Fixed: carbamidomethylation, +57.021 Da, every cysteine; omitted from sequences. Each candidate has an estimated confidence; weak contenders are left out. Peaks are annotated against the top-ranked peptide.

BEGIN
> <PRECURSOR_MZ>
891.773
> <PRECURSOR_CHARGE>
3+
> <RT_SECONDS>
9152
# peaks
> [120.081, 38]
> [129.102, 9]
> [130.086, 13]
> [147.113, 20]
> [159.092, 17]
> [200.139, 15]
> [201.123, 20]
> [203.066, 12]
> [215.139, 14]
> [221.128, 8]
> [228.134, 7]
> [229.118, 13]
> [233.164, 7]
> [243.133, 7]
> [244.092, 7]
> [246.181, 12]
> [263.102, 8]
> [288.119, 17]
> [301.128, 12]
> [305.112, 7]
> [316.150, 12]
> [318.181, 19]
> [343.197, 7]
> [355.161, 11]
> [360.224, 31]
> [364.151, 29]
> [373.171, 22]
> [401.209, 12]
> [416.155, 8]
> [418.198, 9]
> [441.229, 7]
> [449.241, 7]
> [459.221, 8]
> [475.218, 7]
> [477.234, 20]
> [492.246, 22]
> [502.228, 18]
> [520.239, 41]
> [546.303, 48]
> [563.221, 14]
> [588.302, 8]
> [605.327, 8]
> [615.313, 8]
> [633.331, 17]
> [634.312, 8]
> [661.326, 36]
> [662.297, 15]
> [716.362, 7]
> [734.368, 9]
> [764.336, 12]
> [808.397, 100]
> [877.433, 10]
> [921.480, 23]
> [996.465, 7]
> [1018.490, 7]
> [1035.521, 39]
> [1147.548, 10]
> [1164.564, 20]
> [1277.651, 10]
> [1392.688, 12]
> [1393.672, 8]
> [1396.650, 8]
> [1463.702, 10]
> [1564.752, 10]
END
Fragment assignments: 147.113 (y1), 246.181 (y2), 360.224 (y3), 546.303 (y4), 661.326 (y5), 808.397 (y6), 921.480 (y7), 1035.521 (y8), 1164.564 (y9), 1277.651 (y10), 1392.688 (y11), 1463.702 (y12), 1564.752 (y13), 203.066 (b2), 316.150 (b3), 373.171 (b4), 520.239 (b5), 633.331 (b6), 734.368 (b7), 996.465 (b9), 1396.650 (b13), 129.102 (y1-H2O), 130.086 (y1-NH3), 343.197 (y3-NH3), 1018.490 (y8-NH3), 1147.548 (y9-NH3), 355.161 (b4-H2O), 502.228 (b5-H2O), 615.313 (b6-H2O), 716.362 (b7-H2O), 492.246 (a5), 605.327 (a6), 200.139 (int NI-CO), 201.123 (int DL-CO), 215.139 (int IT), 228.134 (int NI), 229.118 (int DL), 243.133 (int LE), 244.092 (int EN), 263.102 (int FD), 288.119 (int TAD), 301.128 (int WN), 318.181 (int LGF), 364.151 (int TFD), 416.155 (int DWN), 477.234 (int ITFD), 563.221 (int FDWN), 120.081 (imm(F)), 159.092 (imm(W))
Proposed peptide: SDLGFITFDITADLENIFDWNVK, 0.99
Modified residues: none; Elemental formula: C124H181N27O39; Bonds covered: 20 of 22; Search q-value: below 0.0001; From protein: Signal peptidase complex subunit 3 (Spcs3, Q6ZWQ7); Protein's organism: Mus musculus; Measured neutral mass: 2672.297 Da

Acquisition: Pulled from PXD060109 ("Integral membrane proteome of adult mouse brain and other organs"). The sample originates from Mus musculus. Sample conditions: genotype: wild type; material: spleen; extract: integral membrane fraction (carbonate-extracted); time: adult. The peptides come from proteins digested with trypsin.